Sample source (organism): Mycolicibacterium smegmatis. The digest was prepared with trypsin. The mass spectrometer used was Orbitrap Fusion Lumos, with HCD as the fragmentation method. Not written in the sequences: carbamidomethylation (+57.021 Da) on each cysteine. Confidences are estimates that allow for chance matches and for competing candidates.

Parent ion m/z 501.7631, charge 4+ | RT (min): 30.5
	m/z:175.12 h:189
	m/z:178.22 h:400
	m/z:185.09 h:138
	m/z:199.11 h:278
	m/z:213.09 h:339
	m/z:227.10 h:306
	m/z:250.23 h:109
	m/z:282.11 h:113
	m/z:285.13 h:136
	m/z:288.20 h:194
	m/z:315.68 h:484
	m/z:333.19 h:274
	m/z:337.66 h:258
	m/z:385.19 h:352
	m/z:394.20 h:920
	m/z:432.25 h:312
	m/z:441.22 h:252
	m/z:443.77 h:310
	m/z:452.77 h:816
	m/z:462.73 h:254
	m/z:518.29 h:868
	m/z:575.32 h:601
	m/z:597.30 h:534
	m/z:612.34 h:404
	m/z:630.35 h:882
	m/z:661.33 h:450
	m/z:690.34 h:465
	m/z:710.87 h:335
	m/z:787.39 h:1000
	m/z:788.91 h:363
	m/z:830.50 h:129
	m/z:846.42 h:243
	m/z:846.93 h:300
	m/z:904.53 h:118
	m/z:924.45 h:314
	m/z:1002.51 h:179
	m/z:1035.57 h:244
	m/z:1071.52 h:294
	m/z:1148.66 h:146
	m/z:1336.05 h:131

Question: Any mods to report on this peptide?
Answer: No modification to report.

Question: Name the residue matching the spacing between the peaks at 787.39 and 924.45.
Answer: Subtraction gives 137.06, which matches the residue mass of histidine (H) (137.06).

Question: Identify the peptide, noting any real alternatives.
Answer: KSPDGVVHLFHPDTGERI 98%

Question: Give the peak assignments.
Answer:
m/z 185.09: internal SP
m/z 199.11: b(2)-NH3
m/z 213.09: internal PD
m/z 285.13: internal FH
m/z 288.20: y(2)
m/z 385.19: y(7)-H2O²⁺
m/z 394.20: y(7)²⁺
m/z 441.22: y(11)³⁺
m/z 462.73: y(8)²⁺
m/z 575.32: y(5)
m/z 661.33: y(11)²⁺
m/z 690.34: y(6)
m/z 710.87: y(12)²⁺
m/z 787.39: y(7)
m/z 788.91: y(14)²⁺
m/z 846.42: y(15)²⁺
m/z 846.93: y(15)²⁺ M+1
m/z 924.45: y(8)
m/z 1002.51: p²⁺
m/z 1071.52: y(9)
Apparently also in the isolation window: VVRHPTTLMLPEPTVASR [z=4] - y(1) 175.12, y(3) 333.19, y(4) 432.25, y(6) 630.35, b(8) 904.53, b(9) 1035.57, b(10) 1148.66